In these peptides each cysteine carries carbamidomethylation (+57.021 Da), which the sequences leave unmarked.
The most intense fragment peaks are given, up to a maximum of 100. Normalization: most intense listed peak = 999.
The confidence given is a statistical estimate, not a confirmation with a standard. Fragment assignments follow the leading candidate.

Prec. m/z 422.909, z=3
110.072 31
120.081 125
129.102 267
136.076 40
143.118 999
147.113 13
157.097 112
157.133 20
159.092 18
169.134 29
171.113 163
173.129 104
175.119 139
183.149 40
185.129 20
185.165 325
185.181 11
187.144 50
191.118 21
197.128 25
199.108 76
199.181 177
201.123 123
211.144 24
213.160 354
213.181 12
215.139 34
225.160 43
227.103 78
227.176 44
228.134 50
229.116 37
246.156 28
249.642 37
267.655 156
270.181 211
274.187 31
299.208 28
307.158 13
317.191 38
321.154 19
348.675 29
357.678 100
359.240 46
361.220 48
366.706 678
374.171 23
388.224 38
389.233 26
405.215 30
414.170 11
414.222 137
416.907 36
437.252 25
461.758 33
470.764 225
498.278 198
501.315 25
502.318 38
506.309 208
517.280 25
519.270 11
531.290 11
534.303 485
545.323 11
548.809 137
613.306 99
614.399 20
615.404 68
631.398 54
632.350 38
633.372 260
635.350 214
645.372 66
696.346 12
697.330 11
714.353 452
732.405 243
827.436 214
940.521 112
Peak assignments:
* 175.12 = y_1 +R
* 274.19 = y_2 +V
* 361.22 = y_3 +S
* 498.28 = y_4 +H
* 249.64 = y_4++
* 613.31 = y_5 +D
* 307.16 = y_5++
* 714.35 = y_6 +T
* 357.68 = y_6++
* 827.44 = y_7 +I
* 414.22 = y_7++
* 940.52 = y_8 +L
* 470.76 = y_8++
* 548.81 = y_10++ +GV
* 171.11 = b_2 +GI
* 228.13 = b_3 +G
* 696.35 = y_6-H2O
* 697.33 = y_6-NH3
* 348.68 = y_6-H2O++
* 405.22 = y_7-H2O++
* 461.76 = y_8-H2O++
* 143.12 = a_2
* 416.91 = parent-H2O+++
* 270.18 = internal IGV
* 110.07 = imm(H)
Candidates, best first:
1. GIGVLITDHSVR (very strong)
Modified residues: none; Chemical formula: C55H95N17O17; Measured neutral mass: 1265.705 Da

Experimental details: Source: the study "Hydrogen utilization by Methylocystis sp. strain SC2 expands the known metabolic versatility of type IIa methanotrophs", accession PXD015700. The sample analysed here came from Methylocystis hydrogenophila. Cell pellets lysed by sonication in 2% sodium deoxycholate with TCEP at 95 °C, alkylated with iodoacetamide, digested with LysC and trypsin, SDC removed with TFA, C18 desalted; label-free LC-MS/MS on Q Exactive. The sample: strain: SC2; material: cells. Enzymatic digestion was performed using trypsin. Measurements were performed with Q Exactive as the instrument.